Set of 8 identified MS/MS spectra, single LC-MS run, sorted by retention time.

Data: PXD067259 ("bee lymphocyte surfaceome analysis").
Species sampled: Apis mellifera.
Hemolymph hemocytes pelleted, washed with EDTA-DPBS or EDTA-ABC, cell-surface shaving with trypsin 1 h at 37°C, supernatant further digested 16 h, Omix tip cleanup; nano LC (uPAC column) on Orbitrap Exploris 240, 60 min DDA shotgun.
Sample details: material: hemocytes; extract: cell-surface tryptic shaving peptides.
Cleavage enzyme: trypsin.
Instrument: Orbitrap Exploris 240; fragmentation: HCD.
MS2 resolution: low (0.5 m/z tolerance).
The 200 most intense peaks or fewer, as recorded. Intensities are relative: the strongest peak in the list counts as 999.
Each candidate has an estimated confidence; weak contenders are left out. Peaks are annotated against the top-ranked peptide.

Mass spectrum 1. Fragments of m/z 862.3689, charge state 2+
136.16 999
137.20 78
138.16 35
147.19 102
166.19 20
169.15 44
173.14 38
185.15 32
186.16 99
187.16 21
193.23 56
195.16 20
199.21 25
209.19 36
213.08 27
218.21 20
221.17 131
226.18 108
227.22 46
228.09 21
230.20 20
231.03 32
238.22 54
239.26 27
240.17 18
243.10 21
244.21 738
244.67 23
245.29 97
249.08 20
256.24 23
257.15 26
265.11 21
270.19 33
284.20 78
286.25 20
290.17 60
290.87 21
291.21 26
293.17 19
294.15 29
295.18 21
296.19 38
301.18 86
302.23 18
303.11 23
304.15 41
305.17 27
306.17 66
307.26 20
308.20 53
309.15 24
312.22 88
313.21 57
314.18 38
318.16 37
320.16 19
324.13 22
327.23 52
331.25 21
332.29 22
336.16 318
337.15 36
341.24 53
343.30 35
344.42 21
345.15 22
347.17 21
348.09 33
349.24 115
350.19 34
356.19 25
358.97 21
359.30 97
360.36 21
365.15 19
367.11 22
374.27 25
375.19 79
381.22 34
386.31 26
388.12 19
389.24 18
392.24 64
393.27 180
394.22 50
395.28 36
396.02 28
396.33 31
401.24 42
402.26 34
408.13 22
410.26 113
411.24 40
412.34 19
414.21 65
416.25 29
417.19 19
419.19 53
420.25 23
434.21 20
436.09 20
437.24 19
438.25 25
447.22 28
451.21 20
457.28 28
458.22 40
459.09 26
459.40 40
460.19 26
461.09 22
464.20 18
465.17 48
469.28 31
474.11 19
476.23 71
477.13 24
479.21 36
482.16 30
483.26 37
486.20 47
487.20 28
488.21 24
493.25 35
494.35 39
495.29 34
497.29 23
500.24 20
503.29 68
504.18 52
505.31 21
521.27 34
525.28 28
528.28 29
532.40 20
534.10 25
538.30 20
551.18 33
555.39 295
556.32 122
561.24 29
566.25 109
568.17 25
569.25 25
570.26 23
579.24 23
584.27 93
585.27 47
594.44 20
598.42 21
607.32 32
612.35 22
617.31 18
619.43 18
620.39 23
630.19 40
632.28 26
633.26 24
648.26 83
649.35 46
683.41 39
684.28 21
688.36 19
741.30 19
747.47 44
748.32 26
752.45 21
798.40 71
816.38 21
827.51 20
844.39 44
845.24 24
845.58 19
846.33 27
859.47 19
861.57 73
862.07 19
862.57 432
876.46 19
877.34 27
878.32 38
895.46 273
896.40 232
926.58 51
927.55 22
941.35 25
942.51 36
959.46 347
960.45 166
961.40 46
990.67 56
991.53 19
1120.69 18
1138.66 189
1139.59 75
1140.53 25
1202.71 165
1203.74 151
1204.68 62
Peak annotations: 147.19 (y1+) | 244.21 (y2+) | 359.30 (y3+) | 555.39 (y5+) | 1202.71 (y12+) | 173.14 (b2+) | 336.16 (b3+) | 393.27 (b4+) | 521.27 (b5+) | 226.18 (y2-H2O+) | 318.16 (b3-H2O+) | 375.19 (b4-H2O+) | 503.29 (b5-H2O+) | 308.20 (a3+) | 493.25 (a5+) | 136.16 (imm Y) | 360.36 (y3+ iso1) | 394.22 (b4+ iso1) | 556.32 (y5+ iso1) | 1203.74 (y12+ iso1)
Putative peptide: DGYGQPDGGSSM(ox)PVDPK as its M+1 isotope
Confidence: secure, 99%
Mods: oxidation on M12
Molecular formula: C71H107N19O29S
Source protein: Hrp65 protein isoform X1 (726178, A0A7M7M5V9)
Position in protein: 489-505
Protein's organism: Apis mellifera

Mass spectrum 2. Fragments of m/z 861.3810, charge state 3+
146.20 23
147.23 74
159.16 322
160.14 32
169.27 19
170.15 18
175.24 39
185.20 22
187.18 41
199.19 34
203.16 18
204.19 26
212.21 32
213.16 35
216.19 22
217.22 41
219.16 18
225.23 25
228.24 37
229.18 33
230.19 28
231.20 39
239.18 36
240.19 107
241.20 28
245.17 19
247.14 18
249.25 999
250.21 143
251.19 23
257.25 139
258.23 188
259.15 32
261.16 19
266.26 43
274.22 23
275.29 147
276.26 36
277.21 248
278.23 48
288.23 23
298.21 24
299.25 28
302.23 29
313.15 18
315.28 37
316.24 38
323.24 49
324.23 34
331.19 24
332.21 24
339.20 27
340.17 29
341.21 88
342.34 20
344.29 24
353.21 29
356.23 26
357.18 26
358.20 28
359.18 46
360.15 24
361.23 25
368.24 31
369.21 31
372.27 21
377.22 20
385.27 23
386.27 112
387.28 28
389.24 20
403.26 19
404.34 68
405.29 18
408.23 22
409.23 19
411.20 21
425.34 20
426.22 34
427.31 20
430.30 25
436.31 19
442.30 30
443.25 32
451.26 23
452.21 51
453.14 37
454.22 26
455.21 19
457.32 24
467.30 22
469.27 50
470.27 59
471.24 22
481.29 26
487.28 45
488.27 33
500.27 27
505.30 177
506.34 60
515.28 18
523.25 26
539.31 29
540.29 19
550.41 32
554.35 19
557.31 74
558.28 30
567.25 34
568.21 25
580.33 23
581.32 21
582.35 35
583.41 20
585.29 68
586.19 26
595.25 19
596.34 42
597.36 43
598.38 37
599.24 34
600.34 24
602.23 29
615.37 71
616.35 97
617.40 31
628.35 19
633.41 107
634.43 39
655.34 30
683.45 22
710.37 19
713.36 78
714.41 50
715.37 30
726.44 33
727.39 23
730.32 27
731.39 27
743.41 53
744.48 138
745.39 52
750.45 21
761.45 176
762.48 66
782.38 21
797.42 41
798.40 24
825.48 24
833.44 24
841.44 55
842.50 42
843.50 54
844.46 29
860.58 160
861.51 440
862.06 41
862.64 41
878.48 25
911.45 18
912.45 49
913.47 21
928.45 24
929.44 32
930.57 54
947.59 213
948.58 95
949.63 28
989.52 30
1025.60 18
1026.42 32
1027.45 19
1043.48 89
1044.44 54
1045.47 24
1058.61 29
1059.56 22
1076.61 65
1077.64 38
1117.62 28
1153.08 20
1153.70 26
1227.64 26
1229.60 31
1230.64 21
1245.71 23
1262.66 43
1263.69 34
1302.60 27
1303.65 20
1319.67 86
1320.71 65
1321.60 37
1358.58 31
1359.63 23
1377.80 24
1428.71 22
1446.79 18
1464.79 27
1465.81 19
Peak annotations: 147.23 (y1+) | 275.29 (y2+) | 404.34 (y3+) | 633.41 (y5+) | 761.45 (y6+) | 947.59 (y8+) | 1076.61 (y9+) | 1262.66 (y10+) | 1377.80 (y11+) | 1464.79 (y12+) | 277.21 (b2+) | 408.23 (b3+) | 523.25 (b4+) | 989.52 (b8+) | 1117.62 (b9+) | 1319.67 (b11+) | 257.25 (y2-H2O+) | 258.23 (y2-NH3+) | 386.27 (y3-H2O+) | 616.35 (y5-NH3+) | 249.25 (a2+) | 505.30 (y4+ or b4-H2O+) | 744.48 (y6-NH3+ or b12-H2O++) | 159.16 (imm W) | 405.29 (y3+ iso1) | 617.40 (y5-NH3+ iso1) | 634.43 (y5+ iso1) | 762.48 (y6+ iso1) | 948.58 (y8+ iso1) | 1077.64 (y9+ iso1) | 1263.69 (y10+ iso1) | 1320.71 (b11+ iso1) | 1465.81 (y12+ iso1)
Putative peptide: YIMDNSHQQSDWESVQQTEQK as its M+1 isotope
Confidence: secure, 99%
Mods: none
Molecular formula: C108H161N31O41S

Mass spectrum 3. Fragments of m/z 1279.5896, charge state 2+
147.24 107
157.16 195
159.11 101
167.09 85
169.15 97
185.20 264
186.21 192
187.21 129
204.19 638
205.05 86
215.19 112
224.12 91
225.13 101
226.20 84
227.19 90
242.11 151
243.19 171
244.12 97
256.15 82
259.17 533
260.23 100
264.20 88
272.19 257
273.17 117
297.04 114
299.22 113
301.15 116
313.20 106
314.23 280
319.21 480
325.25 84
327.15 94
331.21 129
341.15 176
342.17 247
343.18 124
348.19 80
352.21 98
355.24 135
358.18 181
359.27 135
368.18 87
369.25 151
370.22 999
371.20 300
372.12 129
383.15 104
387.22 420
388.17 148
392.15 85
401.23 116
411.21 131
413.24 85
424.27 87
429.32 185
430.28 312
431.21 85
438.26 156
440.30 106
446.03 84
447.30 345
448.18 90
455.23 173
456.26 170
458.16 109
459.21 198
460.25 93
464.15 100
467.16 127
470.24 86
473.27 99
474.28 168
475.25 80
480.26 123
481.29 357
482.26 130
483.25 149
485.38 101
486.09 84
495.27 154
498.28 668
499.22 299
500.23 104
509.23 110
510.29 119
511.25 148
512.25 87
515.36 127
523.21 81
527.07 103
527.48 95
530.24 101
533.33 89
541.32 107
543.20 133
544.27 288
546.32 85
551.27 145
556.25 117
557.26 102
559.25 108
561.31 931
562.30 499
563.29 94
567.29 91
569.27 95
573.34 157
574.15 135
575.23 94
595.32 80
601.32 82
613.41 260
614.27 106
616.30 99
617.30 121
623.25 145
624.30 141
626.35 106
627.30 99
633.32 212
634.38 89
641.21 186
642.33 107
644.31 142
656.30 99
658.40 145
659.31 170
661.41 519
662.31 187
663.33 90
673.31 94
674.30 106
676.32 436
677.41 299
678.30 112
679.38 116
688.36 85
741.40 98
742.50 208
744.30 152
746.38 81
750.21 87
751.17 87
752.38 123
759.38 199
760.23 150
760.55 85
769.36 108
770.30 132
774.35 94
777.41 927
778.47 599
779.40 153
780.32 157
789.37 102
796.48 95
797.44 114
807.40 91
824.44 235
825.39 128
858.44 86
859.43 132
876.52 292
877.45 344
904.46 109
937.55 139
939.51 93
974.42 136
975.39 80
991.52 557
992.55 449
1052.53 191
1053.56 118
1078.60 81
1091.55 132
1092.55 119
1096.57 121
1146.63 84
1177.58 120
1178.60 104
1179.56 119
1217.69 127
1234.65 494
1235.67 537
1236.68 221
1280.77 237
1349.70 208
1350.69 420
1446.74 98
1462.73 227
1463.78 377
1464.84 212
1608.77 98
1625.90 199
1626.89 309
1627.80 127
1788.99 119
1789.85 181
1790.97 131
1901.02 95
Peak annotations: 147.24 (y1+) | 204.19 (y2+) | 319.21 (y3+) | 447.30 (y4+) | 561.31 (y5+) | 676.32 (y6+) | 777.41 (y7+) | 876.52 (y8+) | 991.52 (y9+) | 1177.58 (y11+) | 1234.65 (y12+) | 1349.70 (y13+) | 1462.73 (y14+) | 1625.90 (y15+) | 1788.99 (y16+) | 159.11 (b2+) | 272.19 (b3+) | 369.25 (b4+) | 456.26 (b5+) | 769.36 (b8+) | 430.28 (y4-NH3+) | 544.27 (y5-NH3+) | 659.31 (y6-NH3+) | 759.38 (y7-H2O+) | 858.44 (y8-H2O+) | 859.43 (y8-NH3+) | 974.42 (y9-NH3+) | 1608.77 (y15-NH3+) | 438.26 (b5-H2O+) | 495.27 (b6-H2O+) | 752.38 (b8-NH3+) | 1078.60 (b10-NH3+) | 485.38 (a6+) | 613.41 (a7+) | 741.40 (a8+) | 904.46 (a9+) | 431.21 (y4-NH3+ iso1) | 448.18 (y4+ iso1) | 778.47 (y7+ iso1) | 975.39 (y9-NH3+ iso1) | 992.55 (y9+ iso1) | 1178.60 (y11+ iso1)
Putative peptide: TGLPSGQQYYLDGSVDVTDNQDGK as its M+1 isotope
Confidence: probable, 95%
Mods: none
Molecular formula: C108H165N29O43
Source protein: Apolipophorins (LOC408961, A0A7M7SQ18)
Position in protein: 1108-1131
Protein's organism: Apis mellifera

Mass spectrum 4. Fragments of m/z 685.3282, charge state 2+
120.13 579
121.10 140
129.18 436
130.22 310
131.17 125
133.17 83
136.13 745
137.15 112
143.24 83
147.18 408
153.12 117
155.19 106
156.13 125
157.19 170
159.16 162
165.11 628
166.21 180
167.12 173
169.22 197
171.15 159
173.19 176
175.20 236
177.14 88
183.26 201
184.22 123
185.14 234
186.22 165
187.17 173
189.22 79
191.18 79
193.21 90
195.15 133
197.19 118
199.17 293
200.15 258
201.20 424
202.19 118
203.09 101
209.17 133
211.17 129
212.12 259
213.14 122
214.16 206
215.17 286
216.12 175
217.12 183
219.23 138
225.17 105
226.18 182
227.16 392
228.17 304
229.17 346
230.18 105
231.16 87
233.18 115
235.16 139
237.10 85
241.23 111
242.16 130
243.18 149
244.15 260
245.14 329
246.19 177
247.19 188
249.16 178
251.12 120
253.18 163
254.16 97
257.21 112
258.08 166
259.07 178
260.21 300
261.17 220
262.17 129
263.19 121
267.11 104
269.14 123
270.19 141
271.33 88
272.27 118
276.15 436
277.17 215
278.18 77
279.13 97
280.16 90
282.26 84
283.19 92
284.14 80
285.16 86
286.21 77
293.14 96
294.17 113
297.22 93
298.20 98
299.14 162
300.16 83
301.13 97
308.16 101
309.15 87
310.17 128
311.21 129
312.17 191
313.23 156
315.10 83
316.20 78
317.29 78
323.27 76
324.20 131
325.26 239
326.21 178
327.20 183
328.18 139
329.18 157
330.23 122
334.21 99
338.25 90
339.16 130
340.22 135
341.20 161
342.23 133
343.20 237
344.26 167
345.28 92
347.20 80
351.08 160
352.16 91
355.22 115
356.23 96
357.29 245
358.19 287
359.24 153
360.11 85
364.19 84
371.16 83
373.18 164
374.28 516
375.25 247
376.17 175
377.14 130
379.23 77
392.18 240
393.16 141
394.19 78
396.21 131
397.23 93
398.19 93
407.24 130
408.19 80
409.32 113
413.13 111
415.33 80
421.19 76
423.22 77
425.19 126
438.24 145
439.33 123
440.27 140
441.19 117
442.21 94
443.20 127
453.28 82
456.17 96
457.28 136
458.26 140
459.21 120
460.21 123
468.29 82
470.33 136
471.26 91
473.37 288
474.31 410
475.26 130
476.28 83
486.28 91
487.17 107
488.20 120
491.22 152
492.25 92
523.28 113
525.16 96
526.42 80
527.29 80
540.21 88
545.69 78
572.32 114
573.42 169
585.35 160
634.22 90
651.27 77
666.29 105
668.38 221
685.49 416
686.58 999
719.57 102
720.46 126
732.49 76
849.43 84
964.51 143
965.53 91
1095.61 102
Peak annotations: 147.18 (y1+) | 260.21 (y2+) | 374.28 (y3+) | 473.37 (y4+) | 572.32 (y5+) | 719.57 (y6+) | 276.15 (b2+) | 407.24 (b3+) | 651.27 (b5+) | 129.18 (y1-H2O+) | 634.22 (b5-NH3+) | 379.23 (a3+)
Putative peptide: M(ox)QMDEFVVNLK
Confidence: probable, 90%
Mods: oxidation on M1
Molecular formula: C59H96N14O19S2
Source protein: Hexamerin 70b (Hex70b, Q6J4Q1)
Position in protein: 539-549
Protein's organism: Apis mellifera

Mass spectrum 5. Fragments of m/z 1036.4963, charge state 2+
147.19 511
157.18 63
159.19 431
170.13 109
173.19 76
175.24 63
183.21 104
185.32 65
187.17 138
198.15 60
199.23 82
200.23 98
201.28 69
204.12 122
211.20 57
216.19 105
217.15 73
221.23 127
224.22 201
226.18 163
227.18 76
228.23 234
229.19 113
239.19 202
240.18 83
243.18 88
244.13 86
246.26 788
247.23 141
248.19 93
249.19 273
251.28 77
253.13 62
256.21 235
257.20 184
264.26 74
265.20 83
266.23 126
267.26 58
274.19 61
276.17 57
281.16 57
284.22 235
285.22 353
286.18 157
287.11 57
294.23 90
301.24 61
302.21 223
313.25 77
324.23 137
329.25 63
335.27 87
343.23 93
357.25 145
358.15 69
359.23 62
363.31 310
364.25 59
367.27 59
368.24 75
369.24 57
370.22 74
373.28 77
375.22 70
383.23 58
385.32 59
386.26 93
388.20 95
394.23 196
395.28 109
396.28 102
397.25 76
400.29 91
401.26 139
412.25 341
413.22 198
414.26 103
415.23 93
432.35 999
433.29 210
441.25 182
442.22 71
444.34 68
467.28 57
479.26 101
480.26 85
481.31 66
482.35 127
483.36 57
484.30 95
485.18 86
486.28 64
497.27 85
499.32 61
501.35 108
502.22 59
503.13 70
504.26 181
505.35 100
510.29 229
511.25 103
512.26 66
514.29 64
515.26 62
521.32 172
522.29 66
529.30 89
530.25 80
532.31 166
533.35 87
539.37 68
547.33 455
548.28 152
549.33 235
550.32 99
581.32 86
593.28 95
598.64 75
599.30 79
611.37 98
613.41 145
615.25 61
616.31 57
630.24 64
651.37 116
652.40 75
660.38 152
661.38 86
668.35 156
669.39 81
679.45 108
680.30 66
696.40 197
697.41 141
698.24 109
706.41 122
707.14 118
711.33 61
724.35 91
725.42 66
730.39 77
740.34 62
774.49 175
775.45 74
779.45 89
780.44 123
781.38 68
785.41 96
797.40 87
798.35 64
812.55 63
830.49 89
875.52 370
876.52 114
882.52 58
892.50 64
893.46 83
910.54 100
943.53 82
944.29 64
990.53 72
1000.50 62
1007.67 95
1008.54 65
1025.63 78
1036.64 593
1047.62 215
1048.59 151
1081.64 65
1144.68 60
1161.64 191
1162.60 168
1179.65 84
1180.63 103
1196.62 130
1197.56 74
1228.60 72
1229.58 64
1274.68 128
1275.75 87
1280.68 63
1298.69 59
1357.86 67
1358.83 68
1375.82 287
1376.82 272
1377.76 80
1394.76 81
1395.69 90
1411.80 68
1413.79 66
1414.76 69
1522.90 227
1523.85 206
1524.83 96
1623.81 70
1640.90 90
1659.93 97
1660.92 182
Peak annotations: 147.19 (y1+) | 246.26 (y2+) | 375.22 (y3+) | 432.35 (y4+) | 547.33 (y5+) | 660.38 (y6+) | 774.49 (y7+) | 875.52 (y8+) | 990.53 (y9+) | 1047.62 (y10+) | 1161.64 (y11+) | 581.32 (y11++) | 1274.68 (y12+) | 1375.82 (y13+) | 1522.90 (y14+) | 1659.93 (y15+) | 830.49 (y15++) | 284.22 (b2+) | 412.25 (b3+) | 549.33 (b4+) | 696.40 (b5+) | 797.40 (b6+) | 910.54 (b7+) | 1081.64 (b9+) | 1196.62 (b10+) | 1411.80 (b12+) | 228.23 (y2-H2O+) | 357.25 (y3-H2O+) | 529.30 (y5-H2O+) | 1144.68 (y11-NH3+) | 266.23 (b2-H2O+) | 394.23 (b3-H2O+) | 532.31 (b4-NH3+) | 779.45 (b6-H2O+) | 780.44 (b6-NH3+) | 892.50 (b7-H2O+) | 893.46 (b7-NH3+) | 1280.68 (b11-NH3+) | 256.21 (a2+) | 521.32 (a4+) | 668.35 (a5+) | 882.52 (a7+) | 679.45 (b5-NH3+ or y13-H2O++) | 433.29 (y4+ iso1) | 548.28 (y5+ iso1) | 550.32 (b4+ iso1) | 661.38 (y6+ iso1) | 775.45 (y7+ iso1) | 781.38 (b6-NH3+ iso1) | 876.52 (y8+ iso1) | 1048.59 (y10+ iso1) | 1162.60 (y11+ iso1) | 1197.56 (b10+ iso1) | 1275.75 (y12+ iso1) | 1376.82 (y13+ iso1) | 1523.85 (y14+ iso1)
Putative peptide: WPQHFTLNGDTNIDGEVK as its M+1 isotope
Confidence: secure, 99%
Mods: none
Molecular formula: C92H135N25O30
Source protein: Apolipophorins (LOC408961, A0A7M7SQ18)
Position in protein: 3131-3148
Protein's organism: Apis mellifera

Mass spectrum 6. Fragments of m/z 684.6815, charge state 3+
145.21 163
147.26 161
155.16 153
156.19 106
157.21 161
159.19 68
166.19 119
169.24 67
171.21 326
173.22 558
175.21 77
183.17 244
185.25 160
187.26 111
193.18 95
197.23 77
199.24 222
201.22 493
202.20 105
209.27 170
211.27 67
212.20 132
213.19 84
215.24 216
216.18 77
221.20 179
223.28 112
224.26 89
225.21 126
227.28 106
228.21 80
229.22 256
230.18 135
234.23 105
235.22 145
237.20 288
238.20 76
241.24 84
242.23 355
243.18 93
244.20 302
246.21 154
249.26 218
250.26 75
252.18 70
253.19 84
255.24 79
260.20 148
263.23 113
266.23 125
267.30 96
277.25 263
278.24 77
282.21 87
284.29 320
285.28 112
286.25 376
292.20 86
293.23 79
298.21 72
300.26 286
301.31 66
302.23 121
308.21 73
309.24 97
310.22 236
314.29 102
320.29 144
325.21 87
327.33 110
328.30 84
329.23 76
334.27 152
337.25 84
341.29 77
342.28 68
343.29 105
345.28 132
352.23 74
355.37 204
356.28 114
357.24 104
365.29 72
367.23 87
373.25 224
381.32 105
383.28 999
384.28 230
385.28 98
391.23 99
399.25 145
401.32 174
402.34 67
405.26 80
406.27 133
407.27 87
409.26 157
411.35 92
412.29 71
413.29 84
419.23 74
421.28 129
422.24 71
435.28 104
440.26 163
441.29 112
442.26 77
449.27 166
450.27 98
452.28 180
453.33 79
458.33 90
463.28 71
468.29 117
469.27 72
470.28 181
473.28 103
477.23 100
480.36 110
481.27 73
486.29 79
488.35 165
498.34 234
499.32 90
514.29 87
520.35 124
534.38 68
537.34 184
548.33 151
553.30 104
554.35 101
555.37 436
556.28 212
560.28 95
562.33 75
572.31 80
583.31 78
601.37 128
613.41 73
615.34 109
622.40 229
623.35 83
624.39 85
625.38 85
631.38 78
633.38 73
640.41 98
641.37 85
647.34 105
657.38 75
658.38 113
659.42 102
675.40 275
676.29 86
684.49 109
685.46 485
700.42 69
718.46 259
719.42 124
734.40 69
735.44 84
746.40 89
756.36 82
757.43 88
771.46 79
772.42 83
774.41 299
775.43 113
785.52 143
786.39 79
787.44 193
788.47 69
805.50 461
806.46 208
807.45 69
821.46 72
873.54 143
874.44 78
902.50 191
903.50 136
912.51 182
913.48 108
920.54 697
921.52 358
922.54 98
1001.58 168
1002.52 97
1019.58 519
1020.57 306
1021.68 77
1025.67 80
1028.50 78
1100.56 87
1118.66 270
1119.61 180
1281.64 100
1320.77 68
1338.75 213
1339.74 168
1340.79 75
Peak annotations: 147.26 (y1+) | 246.21 (y2+) | 383.28 (y3+) | 498.34 (y4+) | 555.37 (y5+) | 718.46 (y6+) | 805.50 (y7+) | 920.54 (y8+) | 1019.58 (y9+) | 1118.66 (y10+) | 1281.64 (y11+) | 1338.75 (y12+) | 201.22 (b2+) | 302.23 (b3+) | 373.25 (b4+) | 486.29 (b5+) | 601.37 (b6+) | 771.46 (b8+) | 624.39 (b12++) | 229.22 (y2-NH3+) | 365.29 (y3-H2O+) | 480.36 (y4-H2O+) | 537.34 (y5-H2O+) | 700.42 (y6-H2O+) | 787.44 (y7-H2O+) | 902.50 (y8-H2O+) | 183.17 (b2-H2O+) | 284.29 (b3-H2O+) | 583.31 (b6-H2O+) | 173.22 (a2+) | 384.28 (y3+ iso1) | 499.32 (y4+ iso1) | 556.28 (y5+ iso1) | 719.42 (y6+ iso1) | 806.46 (y7+ iso1) | 921.52 (y8+ iso1) | 1020.57 (y9+ iso1) | 1119.61 (y10+ iso1) | 1339.74 (y12+ iso1)
Putative peptide: ISTAIDLGYVVDSYGN(deam)HVK
Confidence: secure, 98%
Mods: deamidation on N16
Molecular formula: C92H142N22O31
Source protein: Hexamerin 70b (Hex70b, Q6J4Q1)
Position in protein: 333-351
Protein's organism: Apis mellifera

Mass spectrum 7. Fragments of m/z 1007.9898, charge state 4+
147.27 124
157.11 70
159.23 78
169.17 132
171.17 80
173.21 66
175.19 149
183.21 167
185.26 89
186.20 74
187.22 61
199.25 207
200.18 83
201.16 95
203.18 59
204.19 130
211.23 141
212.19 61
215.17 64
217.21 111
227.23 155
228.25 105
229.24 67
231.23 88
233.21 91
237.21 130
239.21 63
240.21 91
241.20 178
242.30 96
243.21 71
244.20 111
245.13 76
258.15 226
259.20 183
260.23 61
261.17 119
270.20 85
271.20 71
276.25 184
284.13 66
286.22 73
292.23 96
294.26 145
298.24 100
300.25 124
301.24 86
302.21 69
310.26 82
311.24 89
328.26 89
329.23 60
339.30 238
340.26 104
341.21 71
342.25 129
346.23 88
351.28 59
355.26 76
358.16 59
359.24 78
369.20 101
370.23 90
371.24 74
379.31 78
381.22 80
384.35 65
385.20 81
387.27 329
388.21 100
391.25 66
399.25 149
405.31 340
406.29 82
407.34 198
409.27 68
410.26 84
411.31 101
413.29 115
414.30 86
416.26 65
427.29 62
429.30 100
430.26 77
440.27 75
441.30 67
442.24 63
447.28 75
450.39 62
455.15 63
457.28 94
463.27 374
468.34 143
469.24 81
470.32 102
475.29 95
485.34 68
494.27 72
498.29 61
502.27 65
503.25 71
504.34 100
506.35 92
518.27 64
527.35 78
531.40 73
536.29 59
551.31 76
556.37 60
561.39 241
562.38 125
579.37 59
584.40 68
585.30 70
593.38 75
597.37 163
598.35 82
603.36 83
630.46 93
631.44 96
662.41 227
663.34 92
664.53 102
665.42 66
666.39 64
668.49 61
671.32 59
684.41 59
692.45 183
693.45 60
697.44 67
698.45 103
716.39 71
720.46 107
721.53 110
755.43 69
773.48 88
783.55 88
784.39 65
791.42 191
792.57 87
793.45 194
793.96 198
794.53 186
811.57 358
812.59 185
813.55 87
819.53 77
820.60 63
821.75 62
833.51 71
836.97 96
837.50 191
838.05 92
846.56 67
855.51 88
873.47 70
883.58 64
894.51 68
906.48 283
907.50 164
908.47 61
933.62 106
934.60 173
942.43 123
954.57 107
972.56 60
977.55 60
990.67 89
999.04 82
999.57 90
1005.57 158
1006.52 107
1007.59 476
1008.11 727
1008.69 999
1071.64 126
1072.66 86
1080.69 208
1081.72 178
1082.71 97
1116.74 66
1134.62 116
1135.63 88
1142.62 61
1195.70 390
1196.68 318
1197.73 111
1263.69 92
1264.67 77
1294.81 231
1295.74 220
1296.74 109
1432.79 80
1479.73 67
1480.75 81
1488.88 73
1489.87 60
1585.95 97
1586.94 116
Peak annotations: 147.27 (y1+) | 504.34 (y4+) | 561.39 (y5+) | 662.41 (y6+) | 791.42 (y7+) | 906.48 (y8+) | 1005.57 (y9+) | 1134.62 (y10+) | 1479.73 (y13+) | 502.27 (b4+) | 300.25 (b5++) | 698.45 (b6+) | 811.57 (b7+) | 1080.69 (b10+) | 773.48 (y7-H2O+) | 485.34 (b4-NH3+) | 276.25 (y2+ or b2+) | 387.27 (b3-H2O+ or y3-H2O+) | 405.31 (y3+ or b3+) | 1263.69 (y11+ or b12-NH3+) | 663.34 (y6+ iso1) | 792.57 (y7+ iso1) | 812.59 (b7+ iso1) | 907.50 (y8+ iso1) | 1006.52 (y9+ iso1) | 1081.72 (b10+ iso1) | 1135.63 (y10+ iso1)
Putative peptide: FKEPPVIPATEAGGSTTVVAPIQEESEEEVDETGVEEK as its M+1 isotope
Confidence: probable, 90%
Mods: none
Molecular formula: C174H275N41O68
Source protein: Nascent polypeptide-associated complex subunit alpha isoform X1 (551157, A0A7M7IKX1)
Position in protein: 168-205
Protein's organism: Apis mellifera

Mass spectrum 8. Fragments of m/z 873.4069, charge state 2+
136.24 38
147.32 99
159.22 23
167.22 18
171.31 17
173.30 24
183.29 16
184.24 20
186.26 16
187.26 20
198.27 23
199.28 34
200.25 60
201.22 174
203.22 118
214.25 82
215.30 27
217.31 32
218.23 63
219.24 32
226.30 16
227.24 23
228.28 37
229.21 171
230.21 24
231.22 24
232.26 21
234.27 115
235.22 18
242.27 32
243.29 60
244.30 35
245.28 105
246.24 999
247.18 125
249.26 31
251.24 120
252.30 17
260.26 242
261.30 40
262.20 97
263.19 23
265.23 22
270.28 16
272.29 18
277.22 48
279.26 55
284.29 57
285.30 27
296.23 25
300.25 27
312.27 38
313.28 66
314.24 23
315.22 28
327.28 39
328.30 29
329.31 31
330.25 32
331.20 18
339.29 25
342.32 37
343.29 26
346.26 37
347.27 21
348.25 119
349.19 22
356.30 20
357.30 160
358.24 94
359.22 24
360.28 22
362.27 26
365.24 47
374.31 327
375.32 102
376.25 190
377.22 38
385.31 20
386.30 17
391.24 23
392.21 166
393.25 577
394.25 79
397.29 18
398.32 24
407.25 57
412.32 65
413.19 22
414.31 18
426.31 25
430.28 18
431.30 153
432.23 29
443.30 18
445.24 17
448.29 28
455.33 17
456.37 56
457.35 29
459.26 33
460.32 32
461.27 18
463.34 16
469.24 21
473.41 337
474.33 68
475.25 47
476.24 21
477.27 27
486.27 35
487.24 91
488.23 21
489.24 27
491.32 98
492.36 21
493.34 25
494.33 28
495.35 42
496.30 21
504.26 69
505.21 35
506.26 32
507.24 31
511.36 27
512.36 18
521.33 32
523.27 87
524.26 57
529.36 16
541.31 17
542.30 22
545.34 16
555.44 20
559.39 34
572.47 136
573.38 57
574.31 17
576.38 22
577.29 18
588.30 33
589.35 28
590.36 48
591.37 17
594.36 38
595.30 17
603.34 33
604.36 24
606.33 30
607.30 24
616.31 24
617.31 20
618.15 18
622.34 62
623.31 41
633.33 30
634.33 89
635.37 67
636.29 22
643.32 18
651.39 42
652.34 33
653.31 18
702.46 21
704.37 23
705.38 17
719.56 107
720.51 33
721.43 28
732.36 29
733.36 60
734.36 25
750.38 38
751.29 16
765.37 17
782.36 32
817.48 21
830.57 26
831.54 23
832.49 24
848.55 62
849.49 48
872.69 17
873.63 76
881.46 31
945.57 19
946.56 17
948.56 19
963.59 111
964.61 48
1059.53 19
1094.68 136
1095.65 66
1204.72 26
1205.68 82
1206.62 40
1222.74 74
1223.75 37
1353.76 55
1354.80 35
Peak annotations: 147.32 (y1+) | 260.26 (y2+) | 374.31 (y3+) | 473.41 (y4+) | 572.47 (y5+) | 719.56 (y6+) | 848.55 (y7+) | 963.59 (y8+) | 1094.68 (y9+) | 1222.74 (y10+) | 1353.76 (y11+) | 246.24 (b2+) | 393.25 (b3+) | 242.27 (y2-H2O+) | 243.29 (y2-NH3+) | 357.30 (y3-NH3+) | 456.37 (y4-NH3+) | 702.46 (y6-NH3+) | 830.57 (y7-H2O+) | 1204.72 (y10-H2O+) | 1205.68 (y10-NH3+) | 229.21 (b2-NH3+) | 376.25 (b3-NH3+) | 634.33 (b5-H2O+) | 218.23 (a2+) | 365.24 (a3+) | 377.22 (b3-NH3+ iso1) | 394.25 (b3+ iso1) | 474.33 (y4+ iso1) | 573.38 (y5+ iso1) | 720.51 (y6+ iso1) | 964.61 (y8+ iso1) | 1095.65 (y9+ iso1) | 1206.62 (y10-NH3+ iso1) | 1223.75 (y10+ iso1) | 1354.80 (y11+ iso1)
Putative peptide: MNFMQMDEFVVNLK
Confidence: secure, 99%
Mods: none
Molecular formula: C77H120N18O22S3
Source protein: Hexamerin 70b (Hex70b, Q6J4Q1)
Position in protein: 536-549
Protein's organism: Apis mellifera